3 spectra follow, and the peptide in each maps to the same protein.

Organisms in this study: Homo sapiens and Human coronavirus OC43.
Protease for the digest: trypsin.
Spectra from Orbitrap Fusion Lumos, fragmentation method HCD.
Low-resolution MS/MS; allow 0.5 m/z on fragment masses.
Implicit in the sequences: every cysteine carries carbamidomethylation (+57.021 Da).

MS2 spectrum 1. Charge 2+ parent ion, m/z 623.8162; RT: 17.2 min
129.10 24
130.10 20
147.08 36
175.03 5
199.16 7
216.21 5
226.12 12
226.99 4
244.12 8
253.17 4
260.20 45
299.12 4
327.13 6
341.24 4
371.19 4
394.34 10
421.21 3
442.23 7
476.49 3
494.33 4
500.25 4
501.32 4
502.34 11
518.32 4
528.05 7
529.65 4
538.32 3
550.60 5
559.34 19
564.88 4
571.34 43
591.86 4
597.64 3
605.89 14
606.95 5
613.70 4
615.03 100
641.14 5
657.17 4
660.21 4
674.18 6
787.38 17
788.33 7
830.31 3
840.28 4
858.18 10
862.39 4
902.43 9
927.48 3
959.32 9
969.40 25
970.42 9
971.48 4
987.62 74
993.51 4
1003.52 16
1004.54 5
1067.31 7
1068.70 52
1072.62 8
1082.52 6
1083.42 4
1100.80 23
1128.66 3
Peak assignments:
147.08,y1 +K
260.20,y2 +I
518.32,y4 +EE
787.38,y6 +LR
394.34,y6++
902.43,y7 +D
1003.52,y8 +T
502.34,y8++
559.34,y9++ +N
244.12,b2 +EN
129.10,y1-H2O
371.19,y3-H2O
500.25,y4-H2O
226.12,b2-H2O
327.13,b3-H2O
442.23,b4-H2O
840.28,b7-H2O
969.40,b8-H2O
1082.52,b9-H2O
216.21,a2
615.03,parent-H2O++
788.33,y6 iso1
1004.54,y8 iso1
Likeliest peptide: ENTDLREEIK
P(correct): 0.99

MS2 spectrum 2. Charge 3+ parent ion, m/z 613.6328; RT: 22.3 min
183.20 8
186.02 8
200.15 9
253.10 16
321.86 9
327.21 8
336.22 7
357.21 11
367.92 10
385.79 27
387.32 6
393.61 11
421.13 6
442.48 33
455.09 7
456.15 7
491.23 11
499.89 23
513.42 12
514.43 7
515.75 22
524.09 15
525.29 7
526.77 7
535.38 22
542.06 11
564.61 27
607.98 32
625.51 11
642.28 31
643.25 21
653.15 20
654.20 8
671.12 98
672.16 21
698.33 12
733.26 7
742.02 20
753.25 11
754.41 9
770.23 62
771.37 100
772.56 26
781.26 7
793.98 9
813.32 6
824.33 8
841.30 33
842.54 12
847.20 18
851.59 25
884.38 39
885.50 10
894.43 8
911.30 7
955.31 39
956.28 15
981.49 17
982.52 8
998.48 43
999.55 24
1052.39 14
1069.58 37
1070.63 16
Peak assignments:
357.21,y3 +PIK
513.42,y4 +R
642.28,y5 +E
321.86,y5++
771.37,y6 +E
884.38,y7 +I
998.48,y8 +N
499.89,y8++
1069.58,y9 +A
535.38,y9++
793.98,y14++
851.59,y15++ +D
253.10,b2 +HD
367.92,b3 +D
455.09,b4 +S
542.06,b5 +S
671.12,b6 +E
336.22,b6++
770.23,b7 +V
385.79,b7++
841.30,b8 +A
421.13,b8++
955.31,b9 +N
742.02,b13++
847.20,b15++ +PI
981.49,y8-NH3
524.09,b5-H2O
653.15,b6-H2O
781.26,b14-H2O++
525.29,b5-H2O iso1
654.20,b6-H2O iso1
672.16,b6 iso1
772.56,y6 iso1
885.50,y7 iso1
956.28,b9 iso1
982.52,y8-NH3 iso1
999.55,y8 iso1
1070.63,y9 iso1
Likeliest peptide: HDDSSEVANIEERPIK
P(correct): 0.99

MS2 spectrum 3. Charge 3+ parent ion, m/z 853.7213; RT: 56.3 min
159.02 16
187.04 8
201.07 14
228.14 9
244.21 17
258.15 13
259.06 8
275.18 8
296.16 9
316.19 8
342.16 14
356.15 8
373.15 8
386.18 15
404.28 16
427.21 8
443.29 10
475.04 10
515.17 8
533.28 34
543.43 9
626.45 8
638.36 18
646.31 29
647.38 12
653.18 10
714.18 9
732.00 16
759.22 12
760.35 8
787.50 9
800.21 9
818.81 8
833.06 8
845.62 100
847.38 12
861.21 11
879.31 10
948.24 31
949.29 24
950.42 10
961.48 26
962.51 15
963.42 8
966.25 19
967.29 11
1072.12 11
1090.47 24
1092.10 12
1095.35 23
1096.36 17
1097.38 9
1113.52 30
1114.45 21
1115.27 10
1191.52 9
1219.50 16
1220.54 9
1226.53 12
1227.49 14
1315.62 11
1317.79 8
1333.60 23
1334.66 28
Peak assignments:
275.18,y2 +QK
404.28,y3 +E
533.28,y4 +E
646.31,y5 +L
961.48,y8 +DSL
1090.47,y9 +E
1219.50,y10 +E
1333.60,y11 +N
159.02,b2 +GT
296.16,b3 +H
443.29,b4 +F
879.31,b8
966.25,b9 +S
1113.52,b10 +F
1226.53,b11 +I
258.15,y2-NH3
386.18,y3-H2O
515.17,y4-H2O
1315.62,y11-H2O
714.18,b7-H2O
1095.35,b10-H2O
948.24,b17-H2O++ or b9-H2O
647.38,y5 iso1
962.51,y8 iso1
967.29,b9 iso1
1096.36,b10-H2O iso1
1114.45,b10 iso1
1220.54,y10 iso1
Likeliest peptide: GTHFSDSFSFINEEDSLLEEQK
P(correct): 0.99

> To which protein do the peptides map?
Centrosomal P4.1-associated protein (CPAP, Q9HC77, Homo sapiens).

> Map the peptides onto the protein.
GTHFSDSFSFINEEDSLLEEQK (58-79), HDDSSEVANIEERPIK (313-328), ENTDLREEIK (1034-1043).

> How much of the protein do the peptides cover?
48 out of 1338 residues (4%).